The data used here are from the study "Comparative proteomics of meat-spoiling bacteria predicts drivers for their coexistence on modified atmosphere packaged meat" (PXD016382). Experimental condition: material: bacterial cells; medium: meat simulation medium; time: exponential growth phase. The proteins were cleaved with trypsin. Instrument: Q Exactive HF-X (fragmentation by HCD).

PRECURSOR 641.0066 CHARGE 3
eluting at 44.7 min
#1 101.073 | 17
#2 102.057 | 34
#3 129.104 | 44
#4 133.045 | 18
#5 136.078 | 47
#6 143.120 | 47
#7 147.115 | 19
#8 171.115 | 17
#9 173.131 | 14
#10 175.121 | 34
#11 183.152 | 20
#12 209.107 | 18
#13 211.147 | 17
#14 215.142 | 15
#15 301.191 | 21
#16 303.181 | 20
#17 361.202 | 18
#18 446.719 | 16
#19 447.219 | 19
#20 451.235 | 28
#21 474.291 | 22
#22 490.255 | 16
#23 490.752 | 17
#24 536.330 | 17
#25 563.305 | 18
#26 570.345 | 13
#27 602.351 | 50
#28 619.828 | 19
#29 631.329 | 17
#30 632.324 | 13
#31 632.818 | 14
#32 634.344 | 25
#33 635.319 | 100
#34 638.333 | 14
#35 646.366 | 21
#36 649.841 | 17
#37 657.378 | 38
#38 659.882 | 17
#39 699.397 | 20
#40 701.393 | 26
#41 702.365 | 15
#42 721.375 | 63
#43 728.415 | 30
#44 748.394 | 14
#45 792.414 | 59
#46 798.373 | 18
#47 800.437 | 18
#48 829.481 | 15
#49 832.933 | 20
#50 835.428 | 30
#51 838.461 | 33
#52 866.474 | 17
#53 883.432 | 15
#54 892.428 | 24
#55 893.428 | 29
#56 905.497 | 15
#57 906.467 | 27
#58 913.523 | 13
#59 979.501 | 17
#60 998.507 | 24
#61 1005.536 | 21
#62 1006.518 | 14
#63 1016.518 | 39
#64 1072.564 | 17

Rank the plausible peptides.
LTHLAYSTEIASAM(ox)LQR (prob. 99%)

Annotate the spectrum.
101.073 immonium Q | 102.057 immonium E | 136.078 immonium Y | 175.121 y1 | 215.142 b2 | 303.181 y2 | 536.330 b5 | 563.305 y4 | 570.345 y5-CH4SO | 634.344 y5 | 657.378 y6-CH4SO | 699.397 b6 | 721.375 y6 | 728.415 y7-CH4SO | 792.414 y7 | 905.497 y8 | 998.507 b9-H2O | 1016.518 b9
Probably mixed in: HAEIPTNEILVATNNPGK (3+), giving 147.115 y1 | 209.107 b2 | 301.191 y3 | 451.235 b4 | 800.437 y8 | 892.428 b8 | 913.523 y9